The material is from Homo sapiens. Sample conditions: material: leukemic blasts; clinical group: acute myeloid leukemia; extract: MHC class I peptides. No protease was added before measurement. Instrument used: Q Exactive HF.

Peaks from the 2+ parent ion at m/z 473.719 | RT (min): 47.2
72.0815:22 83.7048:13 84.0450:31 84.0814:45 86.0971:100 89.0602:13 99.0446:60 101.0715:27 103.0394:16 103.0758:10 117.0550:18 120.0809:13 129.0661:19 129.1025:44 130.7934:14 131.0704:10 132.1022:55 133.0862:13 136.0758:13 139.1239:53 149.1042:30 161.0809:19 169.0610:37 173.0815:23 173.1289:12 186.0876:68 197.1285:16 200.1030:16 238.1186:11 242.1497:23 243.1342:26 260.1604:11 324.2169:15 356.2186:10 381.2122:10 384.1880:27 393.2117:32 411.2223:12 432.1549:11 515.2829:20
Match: GQMDPSAQI (prob. 0.99)
Elemental formula: C38H63N11O15S | Cleavages seen: 4 of 8 | Source protein: Integrator complex subunit 1 (INTS1, Q8N201) | Protein positions: 2169-2177 | Species: Homo sapiens | Precursor neutral mass: 945.423 Da
Assigned peaks: {"immonium Q-NH3": 84.05, "immonium L/I": 86.10, "immonium Q": 101.07, "y1": 132.10, "b2-NH3": 169.06, "b2": 186.09, "y2-H2O": 242.15, "y2-NH3": 243.13, "y2": 260.16, "int PSAQ": 384.19, "b4": 432.15, "y5": 515.28}